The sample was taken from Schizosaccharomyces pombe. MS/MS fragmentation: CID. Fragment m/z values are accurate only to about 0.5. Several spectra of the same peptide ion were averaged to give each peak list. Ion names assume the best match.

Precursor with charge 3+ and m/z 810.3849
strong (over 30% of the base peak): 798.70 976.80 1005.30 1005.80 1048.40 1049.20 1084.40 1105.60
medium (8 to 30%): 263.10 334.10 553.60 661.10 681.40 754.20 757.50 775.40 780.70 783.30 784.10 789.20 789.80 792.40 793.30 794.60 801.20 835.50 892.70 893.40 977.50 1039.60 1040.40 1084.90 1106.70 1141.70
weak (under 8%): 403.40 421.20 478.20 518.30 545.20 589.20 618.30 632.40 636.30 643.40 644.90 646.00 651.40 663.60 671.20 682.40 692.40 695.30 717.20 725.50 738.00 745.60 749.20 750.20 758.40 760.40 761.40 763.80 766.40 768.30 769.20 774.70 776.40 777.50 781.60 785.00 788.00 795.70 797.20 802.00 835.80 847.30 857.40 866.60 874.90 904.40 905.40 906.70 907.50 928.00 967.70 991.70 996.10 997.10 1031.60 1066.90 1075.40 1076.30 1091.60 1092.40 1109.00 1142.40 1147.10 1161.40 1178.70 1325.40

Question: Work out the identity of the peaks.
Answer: 518.30 (y4); 681.40 (y5); 794.60 (y6); 907.50 (y7); 1105.60 (y9); 553.60 (y9^2+); 661.10 (y11^2+); 725.50 (y12^2+); 754.20 (y13^2+); 835.50 (y14^2+); 892.70 (y15^2+); 928.00 (y16^2+); 976.80 (y17^2+); 1005.30 (y18^2+); 1048.40 (y19^2+); 1084.40 (y20^2+); 1141.70 (y21^2+); 263.10 (b2); 334.10 (b3); 421.20 (b4); 478.20 (b5); 760.40 (b8); 1039.60 (y19-H2O^2+); 682.40 (y5 isotope); 761.40 (b8 isotope); 795.70 (y6 isotope); 1106.70 (y9 isotope)

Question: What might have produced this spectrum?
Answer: M[+15.9949]DASGPANYGESKPTLLYTNQR
How sure: 99%
Other candidates: none found

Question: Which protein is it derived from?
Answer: Post-transcriptional regulator mkt1 (mkt1, Q9UTN2), residues 128 to 149.